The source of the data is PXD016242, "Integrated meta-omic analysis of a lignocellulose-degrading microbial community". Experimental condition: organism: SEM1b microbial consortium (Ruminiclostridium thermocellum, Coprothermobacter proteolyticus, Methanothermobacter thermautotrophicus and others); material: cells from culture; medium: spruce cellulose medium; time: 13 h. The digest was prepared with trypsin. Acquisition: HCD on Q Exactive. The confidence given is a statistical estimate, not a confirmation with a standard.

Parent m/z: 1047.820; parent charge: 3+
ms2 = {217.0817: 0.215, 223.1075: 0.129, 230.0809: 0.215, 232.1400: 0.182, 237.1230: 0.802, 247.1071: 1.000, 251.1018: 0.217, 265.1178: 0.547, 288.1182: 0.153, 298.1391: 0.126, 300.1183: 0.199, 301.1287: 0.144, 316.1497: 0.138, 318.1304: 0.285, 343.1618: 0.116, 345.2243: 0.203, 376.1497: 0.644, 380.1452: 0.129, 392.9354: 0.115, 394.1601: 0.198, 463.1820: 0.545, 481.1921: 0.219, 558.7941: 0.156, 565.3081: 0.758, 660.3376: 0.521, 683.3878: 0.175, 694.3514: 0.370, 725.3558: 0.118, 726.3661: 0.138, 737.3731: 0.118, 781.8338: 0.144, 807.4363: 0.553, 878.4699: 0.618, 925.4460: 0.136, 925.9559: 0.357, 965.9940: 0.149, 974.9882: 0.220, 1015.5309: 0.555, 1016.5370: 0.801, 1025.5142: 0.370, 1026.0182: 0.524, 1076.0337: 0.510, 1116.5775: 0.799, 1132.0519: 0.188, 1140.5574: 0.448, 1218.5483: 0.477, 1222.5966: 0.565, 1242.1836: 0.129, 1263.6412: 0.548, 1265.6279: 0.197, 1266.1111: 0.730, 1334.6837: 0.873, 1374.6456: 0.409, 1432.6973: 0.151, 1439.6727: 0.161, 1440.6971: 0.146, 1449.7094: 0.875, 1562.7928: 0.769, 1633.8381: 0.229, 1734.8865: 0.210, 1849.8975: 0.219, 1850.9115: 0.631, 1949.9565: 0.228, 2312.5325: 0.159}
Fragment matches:
232.1400 → y2 +GR
345.2243 → y3 +L
565.3081 → y5 +GY
694.3514 → y6 +E
807.4363 → y7 +L
878.4699 → y8 +A
1015.5309 → y9 +H
1116.5775 → y10 +T
558.7941 → y10 2+
1263.6412 → y11 +F
1334.6837 → y12 +A
1449.7094 → y13 +D
725.3558 → y13 2+
1562.7928 → y14 +L
1633.8381 → y15 +A
1734.8865 → y16 +T
1849.8975 → y17 +D
974.9882 → y18 2+ +V
1025.5142 → y19 2+ +T
1076.0337 → y20 2+ +T
1140.5574 → y21 2+ +E
1374.6456 → y25 2+
265.1178 → b2 +YT
394.1601 → b3 +E
481.1921 → b4 +S
965.9940 → y18-H2O 2+
1132.0519 → y21-NH3 2+
247.1071 → b2-H2O
376.1497 → b3-H2O
463.1820 → b4-H2O
237.1230 → a2
217.0817 → internal ES
223.1075 → internal SY-CO
251.1018 → internal SY
288.1182 → internal DTA
298.1391 → internal TVD-H2O
300.1183 → internal TES-H2O
316.1497 → internal TVD
318.1304 → internal TES
380.1452 → internal SYE
1026.0182 → y19 2+ iso1
Possible sequences:
1) YTESMSYETTVDTALDAFTHALEGYLGR (confidence 0.99)
Monoisotopic mass: 3140.4285 Da
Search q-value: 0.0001
Protein: Iron-containing alcohol dehydrogenase (Cthe_2579, A3DIK0)
Location: 177-204
Organism: Acetivibrio thermocellus